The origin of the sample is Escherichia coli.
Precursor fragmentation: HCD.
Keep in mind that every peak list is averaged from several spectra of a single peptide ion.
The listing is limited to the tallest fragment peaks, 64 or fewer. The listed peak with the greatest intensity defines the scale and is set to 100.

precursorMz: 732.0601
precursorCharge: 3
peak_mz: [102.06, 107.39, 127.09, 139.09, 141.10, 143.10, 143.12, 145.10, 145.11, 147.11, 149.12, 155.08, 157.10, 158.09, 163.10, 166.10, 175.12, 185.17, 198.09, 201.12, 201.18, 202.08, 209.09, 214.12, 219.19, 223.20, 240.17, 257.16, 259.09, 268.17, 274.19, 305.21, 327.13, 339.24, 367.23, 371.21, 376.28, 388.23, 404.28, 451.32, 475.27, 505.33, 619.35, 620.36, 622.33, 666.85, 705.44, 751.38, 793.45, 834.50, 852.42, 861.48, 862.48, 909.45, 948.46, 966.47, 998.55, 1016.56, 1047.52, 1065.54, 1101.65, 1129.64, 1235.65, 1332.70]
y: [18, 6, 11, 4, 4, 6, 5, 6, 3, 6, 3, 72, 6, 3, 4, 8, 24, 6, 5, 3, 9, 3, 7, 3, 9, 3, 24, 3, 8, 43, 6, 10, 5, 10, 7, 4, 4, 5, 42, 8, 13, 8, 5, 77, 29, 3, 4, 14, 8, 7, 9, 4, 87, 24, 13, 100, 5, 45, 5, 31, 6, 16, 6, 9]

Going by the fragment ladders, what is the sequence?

The neutral mass of the precursor (m/z 732.0601, 3+) is 2193.158 Da.

Series: y; read from: C-terminus; start: water plus a proton (19.018):
y1 175.12: +156.10 = R
y2 274.19: +99.07 = V
y3 388.23: +114.04 = N
y4 475.27: +87.04 = S
y5 622.33: +147.06 = F
y6 751.38: +129.05 = E
y7 852.42: +101.04 = T
y8 909.45: +57.03 = G
y9 966.47: +57.02 = G
y10 1065.54: +99.07 = V
y12 1235.65: +170.11 = possibly A + V, or G + L/I (order not shown)
y13 1332.70: +97.05 = P
How far from the last y ion to MH+? 861.47 = a stretch of undetermined residues

From a start of one proton (1.007), the b ions read from the N-terminal end:
b1 404.28: +403.27 = V with the terminal +304.21
b2 505.33: +101.05 = T
b3 620.36: +115.03 = D
b5 862.48: +242.12 = possibly E + L/I, or N + Q (order not shown)
b7 1016.56: +154.08 = possibly G + P (order not shown)
b8 1129.64: +113.08 = L/I

b 1016.56 plus y 1235.65 differs from the neutral mass plus two protons by 57.04 = G

Sequence with mass gaps: [iTRAQ8plex]-VTD[242.12]PGLVGGTEFSNVR. Each L may be isoleucine.

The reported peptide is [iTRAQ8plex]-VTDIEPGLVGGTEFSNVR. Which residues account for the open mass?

242.12 = IE (calculated 242.127)
The whole peptide comes to 2193.158 Da, against 2193.158 measured.

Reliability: 99%
What each peak is: 102.06 is Imm-E, 127.09 is internal-PG-CO, 155.08 is internal-PG, 157.10 is internal-VG, 158.09 is y1-NH3, 175.12 is y1, 202.08 is internal-SN, 214.12 is internal-NV, 257.16 is y2-NH3, 268.17 is internal-PGL, 274.19 is y2, 305.21 is whole tag, 367.23 is internal-PGLV, 371.21 is y3-NH3, 376.28 is a1, 388.23 is y3, 404.28 is b1, 475.27 is y4, 505.33 is b2, 620.36 is b3, 622.33 is y5, 666.85 is y13^2+, 751.38 is y6, 834.50 is a5, 852.42 is y7, 862.48 is b5, 909.45 is y8, 948.46 is y9-H2O, 966.47 is y9, 998.55 is b7-H2O, 1016.56 is b7, 1047.52 is y10-H2O, 1065.54 is y10, 1101.65 is a8, 1129.64 is b8, 1235.65 is y12, 1332.70 is y13